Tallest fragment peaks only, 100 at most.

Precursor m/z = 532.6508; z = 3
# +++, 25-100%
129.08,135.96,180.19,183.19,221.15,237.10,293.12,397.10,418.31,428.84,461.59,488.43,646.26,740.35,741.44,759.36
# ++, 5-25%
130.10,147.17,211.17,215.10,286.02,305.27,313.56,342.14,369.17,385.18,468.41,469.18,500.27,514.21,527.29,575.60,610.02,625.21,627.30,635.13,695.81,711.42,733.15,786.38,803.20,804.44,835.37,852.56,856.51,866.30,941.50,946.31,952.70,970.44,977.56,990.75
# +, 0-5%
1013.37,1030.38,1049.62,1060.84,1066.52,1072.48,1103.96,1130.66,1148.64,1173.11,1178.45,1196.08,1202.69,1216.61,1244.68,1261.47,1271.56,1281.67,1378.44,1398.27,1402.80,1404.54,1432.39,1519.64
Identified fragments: y1 +K at 147.17, y3 +SA at 305.27, y4 +L at 418.31, y6 +VE at 646.26, y7 +L at 759.36, y8 +P at 856.51, y8++ at 428.84, y9 +N at 970.44, b5 at 527.29, b6++ +V at 313.56, b7 +N at 740.35, b10 +PLV at 1049.62, b11 +E at 1178.45, y1-H2O at 129.08, b4-NH3 at 397.10
Peptide: IKDGLVNPLVELSAK
Certainty: 0.99
Close rivals: none
Modified residues: none
Calculated mass: 1594.9294 Da
Precursor error: +0.7 ppm
Intensity explained: 32%
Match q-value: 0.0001
Precursor neutral mass: 1594.931 Da

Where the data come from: Derived from Xenopus laevis. The sample: material: egg extract; extract: biotinylated H3.3 N-terminal tail peptide pull-down, streptavidin beads. The sample was digested using trypsin. Fragmentation by HCD; spectra measured on Orbitrap Fusion. Fragments were measured at unit resolution, so match them within 0.5 m/z.